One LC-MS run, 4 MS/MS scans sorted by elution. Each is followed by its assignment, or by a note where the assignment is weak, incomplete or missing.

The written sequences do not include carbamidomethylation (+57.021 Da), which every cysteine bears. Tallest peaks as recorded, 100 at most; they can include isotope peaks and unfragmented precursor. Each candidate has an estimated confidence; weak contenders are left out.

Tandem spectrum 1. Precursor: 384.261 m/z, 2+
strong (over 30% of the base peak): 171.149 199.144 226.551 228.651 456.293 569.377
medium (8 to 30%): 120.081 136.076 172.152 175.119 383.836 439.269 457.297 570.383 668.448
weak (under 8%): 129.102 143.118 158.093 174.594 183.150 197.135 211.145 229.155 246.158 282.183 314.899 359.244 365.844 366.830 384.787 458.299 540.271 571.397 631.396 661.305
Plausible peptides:
  VVLPIAR 99%
Monoisotopic mass: 766.5065 Da
Source protein: AB hydrolase-1 domain-containing protein (FOMPIDRAFT_93907, S8EWU6)
Neutral mass: 766.507 Da
Matched peaks: 158.093 -> y1-NH3, 171.149 -> a2, 172.152 -> a2+i, 175.119 -> y1, 183.150 -> internal LP-CO, 199.144 -> b2, 211.145 -> internal LP, 228.651 -> y4(2+), 229.155 -> y4(2+)+i, 246.158 -> y2, 282.183 -> internal PIA, 359.244 -> y3, 439.269 -> y4-NH3, 456.293 -> y4, 457.297 -> y4+i, 458.299 -> y4+2i, 569.377 -> y5, 570.383 -> y5+i, 668.448 -> y6

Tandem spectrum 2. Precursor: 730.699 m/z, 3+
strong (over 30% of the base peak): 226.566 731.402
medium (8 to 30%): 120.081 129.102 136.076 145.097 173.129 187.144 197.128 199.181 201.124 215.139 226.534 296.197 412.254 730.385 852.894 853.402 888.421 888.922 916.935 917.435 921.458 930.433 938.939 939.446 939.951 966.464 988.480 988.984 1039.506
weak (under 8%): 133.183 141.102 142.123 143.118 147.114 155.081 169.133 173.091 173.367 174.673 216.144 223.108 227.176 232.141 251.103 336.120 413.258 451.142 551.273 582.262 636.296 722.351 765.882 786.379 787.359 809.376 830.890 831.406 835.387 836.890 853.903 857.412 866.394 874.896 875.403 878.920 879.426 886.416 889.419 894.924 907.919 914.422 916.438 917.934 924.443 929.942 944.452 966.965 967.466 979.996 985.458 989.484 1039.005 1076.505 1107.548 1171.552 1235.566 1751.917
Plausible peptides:
  LTVTASSTTSGTAVIENLTTGK + a calcium ion in place of two protons (+37.947 Da) (site open) 40%
  something else 60%
Neutral mass: 2189.075 Da
Matched peaks: 129.102 -> y1-H2O, 147.114 -> y1, 187.144 -> a2, 197.128 -> b2-H2O, 215.139 -> b2, 216.144 -> b2+i, 296.197 -> b3-H2O, 765.882 -> y15(2+), 809.376 -> y16(2+), 852.894 -> y17(2+), 853.402 -> y17(2+)+i, 853.903 -> y17(2+)+2i, 888.421 -> y18(2+), 888.922 -> y18(2+)+i, 889.419 -> y18(2+)+2i, 929.942 -> y19-H2O(2+), 930.433 -> y19-NH3(2+), 938.939 -> y19(2+), 939.446 -> y19(2+)+i, 939.951 -> y19(2+)+2i, 988.480 -> y20(2+), 988.984 -> y20(2+)+i, 989.484 -> y20(2+)+2i, 1039.005 -> y21(2+), 1039.506 -> y21(2+)+i, 1107.548 -> b12

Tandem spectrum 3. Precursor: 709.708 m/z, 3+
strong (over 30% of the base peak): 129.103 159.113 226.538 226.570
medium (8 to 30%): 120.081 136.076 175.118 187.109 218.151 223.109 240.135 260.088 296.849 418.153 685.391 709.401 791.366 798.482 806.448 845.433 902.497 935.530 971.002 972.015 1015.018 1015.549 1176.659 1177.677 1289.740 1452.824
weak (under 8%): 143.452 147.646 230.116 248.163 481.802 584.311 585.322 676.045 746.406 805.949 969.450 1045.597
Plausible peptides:
  VSGDSAASYLLQHIGPLAEKA 90%
Monoisotopic mass: 2126.1008 Da
Source protein: fumarate reductase (NADH) (FOMPIDRAFT_1025451, S8FCR1)
Neutral mass: 2126.102 Da
Termini: one end was not made by the enzyme
Matched peaks: 136.076 -> Y immonium, 159.113 -> a2, 187.109 -> b2, 218.151 -> y2, 260.088 -> internal SGD, 685.391 -> y7, 798.482 -> y8, 805.949 -> y15(2+), 935.530 -> y9, 971.002 -> y19(2+), 1045.597 -> y10-H2O, 1176.659 -> y11, 1289.740 -> y12, 1452.824 -> y13

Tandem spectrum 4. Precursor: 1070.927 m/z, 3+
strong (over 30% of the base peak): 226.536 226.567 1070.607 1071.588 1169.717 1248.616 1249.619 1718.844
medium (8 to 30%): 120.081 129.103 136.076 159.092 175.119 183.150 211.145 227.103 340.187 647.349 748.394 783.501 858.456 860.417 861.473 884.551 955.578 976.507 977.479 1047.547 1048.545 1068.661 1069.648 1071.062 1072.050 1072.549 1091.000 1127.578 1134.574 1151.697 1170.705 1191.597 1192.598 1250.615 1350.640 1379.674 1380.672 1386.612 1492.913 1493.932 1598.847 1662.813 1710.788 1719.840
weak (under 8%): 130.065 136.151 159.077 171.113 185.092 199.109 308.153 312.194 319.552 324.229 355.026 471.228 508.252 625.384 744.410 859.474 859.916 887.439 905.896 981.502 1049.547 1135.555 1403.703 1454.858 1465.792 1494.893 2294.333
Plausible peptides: not identified
Neutral mass: 3209.759 Da

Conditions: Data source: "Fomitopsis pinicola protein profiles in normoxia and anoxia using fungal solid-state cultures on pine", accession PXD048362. This one is from Fomitopsis pinicola. The proteins were cleaved with trypsin. Spectra were acquired on Orbitrap Exploris 480.